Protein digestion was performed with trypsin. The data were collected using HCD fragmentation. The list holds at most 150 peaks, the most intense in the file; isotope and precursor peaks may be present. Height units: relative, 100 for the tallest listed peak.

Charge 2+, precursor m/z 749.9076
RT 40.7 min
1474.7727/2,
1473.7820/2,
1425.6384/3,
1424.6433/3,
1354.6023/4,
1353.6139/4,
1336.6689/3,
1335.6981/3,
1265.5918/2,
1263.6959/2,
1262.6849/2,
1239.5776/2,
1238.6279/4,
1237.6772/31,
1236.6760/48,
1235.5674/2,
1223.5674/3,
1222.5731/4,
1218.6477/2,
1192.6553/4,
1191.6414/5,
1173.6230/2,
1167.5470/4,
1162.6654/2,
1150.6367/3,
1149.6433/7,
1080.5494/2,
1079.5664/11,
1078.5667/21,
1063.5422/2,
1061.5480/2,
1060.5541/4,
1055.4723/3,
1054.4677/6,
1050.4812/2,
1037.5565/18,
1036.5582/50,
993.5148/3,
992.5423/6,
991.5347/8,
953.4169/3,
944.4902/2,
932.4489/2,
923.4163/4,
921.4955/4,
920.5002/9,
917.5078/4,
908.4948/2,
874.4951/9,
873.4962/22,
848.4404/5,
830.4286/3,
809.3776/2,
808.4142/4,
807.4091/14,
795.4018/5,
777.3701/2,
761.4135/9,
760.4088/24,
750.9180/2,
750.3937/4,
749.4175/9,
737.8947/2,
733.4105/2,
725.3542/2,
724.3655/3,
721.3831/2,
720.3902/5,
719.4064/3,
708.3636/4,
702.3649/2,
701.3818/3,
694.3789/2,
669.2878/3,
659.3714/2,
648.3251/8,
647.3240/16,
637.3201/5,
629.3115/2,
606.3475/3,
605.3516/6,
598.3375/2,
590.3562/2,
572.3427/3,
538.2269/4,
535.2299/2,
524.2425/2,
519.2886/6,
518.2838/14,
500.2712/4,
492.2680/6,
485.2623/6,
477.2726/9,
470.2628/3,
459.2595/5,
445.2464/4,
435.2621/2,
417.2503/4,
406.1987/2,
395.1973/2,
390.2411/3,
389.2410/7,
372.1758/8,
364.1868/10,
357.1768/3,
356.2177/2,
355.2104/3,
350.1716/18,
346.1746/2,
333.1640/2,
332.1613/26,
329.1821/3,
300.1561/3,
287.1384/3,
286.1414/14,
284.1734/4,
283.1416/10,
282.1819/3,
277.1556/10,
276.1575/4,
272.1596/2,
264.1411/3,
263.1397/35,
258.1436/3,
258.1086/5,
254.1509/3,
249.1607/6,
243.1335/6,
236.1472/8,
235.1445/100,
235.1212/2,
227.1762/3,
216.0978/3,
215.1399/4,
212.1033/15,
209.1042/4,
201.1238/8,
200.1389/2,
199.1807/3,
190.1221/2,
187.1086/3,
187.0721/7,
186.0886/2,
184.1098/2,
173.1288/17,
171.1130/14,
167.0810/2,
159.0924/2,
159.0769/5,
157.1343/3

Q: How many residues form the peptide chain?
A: 12 residues in total.

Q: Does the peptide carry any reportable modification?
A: No, none to report.

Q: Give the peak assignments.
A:
276.16: y2 +EK
389.24: y3 +L
518.28: y4 +E
647.32: y5 +E
760.41: y6 +L
873.50: y7 +L
1036.56: y8 +Y
1149.64: y9 +I
1236.68: y10 +S
263.14: b2 +YV
350.17: b3 +S
258.14: y2-H2O
500.27: y4-H2O
629.31: y5-H2O
659.37: y11-H2O++
332.16: b3-H2O
445.25: b4-H2O
235.14: a2
173.13: internal SI-CO
187.11: internal VS
199.18: internal LL-CO
201.12: internal SI
215.14: internal LE-CO
227.18: internal LL
243.13: internal LE
249.16: internal IY-CO
277.16: internal IY
346.17: internal SIY-H2O
356.22: internal LLE
364.19: internal SIY
372.18: internal LEE
390.24: internal IYL
477.27: internal SIYL
485.26: internal LLEE
236.15: a2 iso1
264.14: b2 iso1
333.16: b3-H2O iso1
519.29: y4 iso1
648.33: y5 iso1
761.41: y6 iso1
874.50: y7 iso1
1037.56: y8 iso1
1150.64: y9 iso1
1237.68: y10 iso1

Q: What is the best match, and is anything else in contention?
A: YVSIYLLEELEK
Chance of being right: 0.99
Likely co-fragmented peptide: VADALTNAVAHVDDMPNALSALSDLHAHK, charge 4, m/z 749.88; its peaks: b2 171.11, y2 284.17, b3 286.14, y3 355.21, b4 357.18, b5 470.26, y4 492.27, y5 605.35, y7 807.41, y8 920.50, y9 991.53, y10 1078.57, y12 1262.68, y14 1473.78